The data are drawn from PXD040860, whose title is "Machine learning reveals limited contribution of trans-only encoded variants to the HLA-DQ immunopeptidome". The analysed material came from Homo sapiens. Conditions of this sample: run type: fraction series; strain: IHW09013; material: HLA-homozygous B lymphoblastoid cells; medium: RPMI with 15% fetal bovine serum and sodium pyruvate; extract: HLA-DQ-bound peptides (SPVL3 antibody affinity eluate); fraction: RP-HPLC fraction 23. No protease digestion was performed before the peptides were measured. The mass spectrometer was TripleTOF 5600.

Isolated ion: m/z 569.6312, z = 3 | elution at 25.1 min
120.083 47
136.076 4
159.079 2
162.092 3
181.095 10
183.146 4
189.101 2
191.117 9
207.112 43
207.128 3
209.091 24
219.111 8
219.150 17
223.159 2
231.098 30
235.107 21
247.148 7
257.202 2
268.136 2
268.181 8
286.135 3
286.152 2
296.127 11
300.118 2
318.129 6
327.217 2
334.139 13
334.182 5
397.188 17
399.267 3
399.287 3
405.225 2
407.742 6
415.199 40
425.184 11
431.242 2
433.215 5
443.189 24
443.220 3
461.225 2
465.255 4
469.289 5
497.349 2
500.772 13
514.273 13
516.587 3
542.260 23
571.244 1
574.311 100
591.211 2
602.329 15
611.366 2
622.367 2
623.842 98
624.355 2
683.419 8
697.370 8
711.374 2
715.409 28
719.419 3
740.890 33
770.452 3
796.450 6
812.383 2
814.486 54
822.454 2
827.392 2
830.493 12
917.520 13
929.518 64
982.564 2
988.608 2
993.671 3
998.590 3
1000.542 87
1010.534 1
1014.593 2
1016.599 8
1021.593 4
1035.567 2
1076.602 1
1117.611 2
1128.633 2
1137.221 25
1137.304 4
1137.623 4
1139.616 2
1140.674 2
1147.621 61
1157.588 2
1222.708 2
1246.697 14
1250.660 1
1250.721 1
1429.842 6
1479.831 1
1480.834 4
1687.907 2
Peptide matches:
- EPSFVFADVIRKSPD: secure
Molecular formula: C78H119N19O24 | Bond coverage: 11 of 14 | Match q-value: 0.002 | Organism: Homo sapiens | Observed mass: 1705.872 Da | Order not fixed by the main ion series: E1-P2, R11-K12, P14-D15
Ion assignments: 231.10 [y_2]; 318.13 [y_3]; 602.33 [y_5]; 715.41 [y_6]; 814.49 [y_7]; 407.74 [y_7^2+]; 929.52 [y_8]; 465.26 [y_8^2+]; 1000.54 [y_9]; 500.77 [y_9^2+]; 1147.62 [y_10]; 574.31 [y_10^2+]; 1246.70 [y_11]; 623.84 [y_11^2+]; 697.37 [y_12^2+]; 740.89 [y_13^2+]; 300.12 [y_3-H2O]; 209.09 [b_2-H2O]; 296.13 [b_3-H2O]; 443.19 [b_4-H2O]; 542.26 [b_5-H2O]; 286.14 [a_3]; 191.12 [internal-FA-CO]; 207.11 [internal-SF-CO]; 219.11 [internal-FA]; 235.11 [internal-SF]; 334.14 [internal-FAD]; 469.29 [internal-RKSP]; 120.08 [imm(F)]